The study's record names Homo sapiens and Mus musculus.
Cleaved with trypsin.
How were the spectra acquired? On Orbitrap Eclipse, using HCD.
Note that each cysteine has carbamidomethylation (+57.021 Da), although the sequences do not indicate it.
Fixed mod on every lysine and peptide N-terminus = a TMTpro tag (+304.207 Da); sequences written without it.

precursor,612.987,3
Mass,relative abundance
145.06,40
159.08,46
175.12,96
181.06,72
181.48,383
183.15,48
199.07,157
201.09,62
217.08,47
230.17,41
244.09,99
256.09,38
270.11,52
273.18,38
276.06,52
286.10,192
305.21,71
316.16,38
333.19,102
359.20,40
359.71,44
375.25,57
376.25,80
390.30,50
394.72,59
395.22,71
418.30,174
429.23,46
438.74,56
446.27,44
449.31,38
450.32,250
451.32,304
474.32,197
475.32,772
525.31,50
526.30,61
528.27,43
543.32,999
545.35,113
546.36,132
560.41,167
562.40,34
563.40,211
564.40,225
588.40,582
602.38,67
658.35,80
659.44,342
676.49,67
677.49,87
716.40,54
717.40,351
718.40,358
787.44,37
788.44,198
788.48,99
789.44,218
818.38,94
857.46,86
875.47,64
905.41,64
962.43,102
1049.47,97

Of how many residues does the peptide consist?
The peptide has 15 residues.

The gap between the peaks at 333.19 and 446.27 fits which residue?
The spacing of 113.08 matches leucine or isoleucine (L/I), whose residue mass is 113.08.

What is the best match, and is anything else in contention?
LGIAESGSCDPLGTR (99%)

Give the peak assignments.
175.12 (y1), 333.19 (y3), 446.27 (y4), 543.32 (y5), 658.35 (y6), 818.38 (y7), 905.41 (y8), 962.43 (y9), 1049.47 (y10), 418.30 (b1), 475.32 (b2), 588.40 (b3), 659.44 (b4), 788.48 (b5), 316.16 (y3-NH3), 525.31 (y5-H2O), 526.30 (y5-NH3), 390.30 (a1), 560.41 (a3), 145.06 (int(SG)), 159.08 (int(GT)), 199.07 (int(ES-H2O)), 201.09 (int(AE)), 217.08 (int(ES)), 276.06 (int(CD)), 305.21 (intact tag)